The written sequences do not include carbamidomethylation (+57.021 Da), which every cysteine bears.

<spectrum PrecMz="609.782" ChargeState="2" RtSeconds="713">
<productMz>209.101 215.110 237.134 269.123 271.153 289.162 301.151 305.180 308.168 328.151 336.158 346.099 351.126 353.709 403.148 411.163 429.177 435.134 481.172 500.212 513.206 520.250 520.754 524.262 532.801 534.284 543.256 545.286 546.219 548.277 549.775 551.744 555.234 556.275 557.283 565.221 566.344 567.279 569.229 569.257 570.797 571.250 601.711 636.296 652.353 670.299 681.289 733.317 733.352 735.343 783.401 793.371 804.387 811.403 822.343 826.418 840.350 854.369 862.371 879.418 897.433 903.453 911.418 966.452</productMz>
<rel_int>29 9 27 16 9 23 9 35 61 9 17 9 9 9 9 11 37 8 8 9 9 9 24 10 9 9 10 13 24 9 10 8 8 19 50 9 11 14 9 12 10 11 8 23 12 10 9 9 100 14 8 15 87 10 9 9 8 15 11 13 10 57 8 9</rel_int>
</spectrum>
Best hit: AHVAP[Oxidation]CFDASK
Confidence: long shot
Peak assignments: [(209.101, "b(2)"), (305.180, "y(3)"), (308.168, "b(3)"), (567.279, "y(5)"), (822.343, "y(7)-H2O"), (840.350, "y(7)")]

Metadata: The sample comes from Mus musculus. Conditions of this sample: material: spleen macrophages; health: beta-thalassemia; genotype: Hbbth3/+ (heterozygous beta1/beta2 globin deletion). The proteins had been digested by trypsin. Instrument: timsTOF Pro 2.